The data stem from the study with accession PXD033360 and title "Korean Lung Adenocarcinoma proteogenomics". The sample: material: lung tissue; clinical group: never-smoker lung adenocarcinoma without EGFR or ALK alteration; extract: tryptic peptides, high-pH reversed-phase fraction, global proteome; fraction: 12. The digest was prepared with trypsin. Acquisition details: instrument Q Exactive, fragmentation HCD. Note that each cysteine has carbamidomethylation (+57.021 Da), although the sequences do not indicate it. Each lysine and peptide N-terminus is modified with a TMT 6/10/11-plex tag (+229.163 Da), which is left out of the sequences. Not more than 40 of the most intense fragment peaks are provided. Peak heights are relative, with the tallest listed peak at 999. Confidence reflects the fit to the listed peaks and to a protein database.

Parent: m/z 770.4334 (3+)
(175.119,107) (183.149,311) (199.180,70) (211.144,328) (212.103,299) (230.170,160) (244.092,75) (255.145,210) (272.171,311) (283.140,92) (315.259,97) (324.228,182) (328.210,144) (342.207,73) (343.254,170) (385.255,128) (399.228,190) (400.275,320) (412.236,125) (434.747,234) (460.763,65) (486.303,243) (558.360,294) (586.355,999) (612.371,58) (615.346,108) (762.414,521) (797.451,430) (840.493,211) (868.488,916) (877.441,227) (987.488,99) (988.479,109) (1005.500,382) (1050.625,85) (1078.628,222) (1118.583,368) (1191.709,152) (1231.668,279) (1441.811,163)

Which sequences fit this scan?
IGWPNAPILIQDFETLPR (99%)

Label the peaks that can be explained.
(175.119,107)[y(1)] (183.149,311)[internal PI-CO] (199.180,70)[unassigned] (211.144,328)[internal PI] (212.103,299)[internal PN] (230.170,160)[tag ion] (244.092,75)[internal QD] (255.145,210)[y(2)-NH3] (272.171,311)[y(2)] (283.140,92)[internal PNA] (315.259,97)[a(1)] (324.228,182)[internal PIL] (328.210,144)[unassigned] (342.207,73)[unassigned] (343.254,170)[b(1)] (385.255,128)[y(3)] (399.228,190)[unassigned] (400.275,320)[b(2)] (412.236,125)[unassigned] (434.747,234)[unassigned] (460.763,65)[unassigned] (486.303,243)[y(4)] (558.360,294)[a(3)] (586.355,999)[b(3)] (612.371,58)[unassigned] (615.346,108)[y(5)] (762.414,521)[y(6)] (797.451,430)[b(5)] (840.493,211)[a(6)] (868.488,916)[b(6)] (877.441,227)[y(7)] (987.488,99)[y(8)-H2O] (988.479,109)[y(8)-NH3] (1005.500,382)[y(8)] (1050.625,85)[a(8)] (1078.628,222)[b(8)] (1118.583,368)[y(9)] (1191.709,152)[b(9)] (1231.668,279)[y(10)] (1441.811,163)[y(12)]

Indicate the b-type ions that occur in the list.
b1, b2, b3, b5, b6, b8 and b9.

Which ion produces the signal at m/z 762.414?
The signal at m/z 762.414 corresponds to y(6), namely the last 6 residues (FETLPR), charge 1+.

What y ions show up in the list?
y1, y2, y3, y4, y5, y6, y7, y8, y9, y10 and y12.

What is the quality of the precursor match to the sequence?
m/z (calc) = 770.4334; error = +0.1 ppm.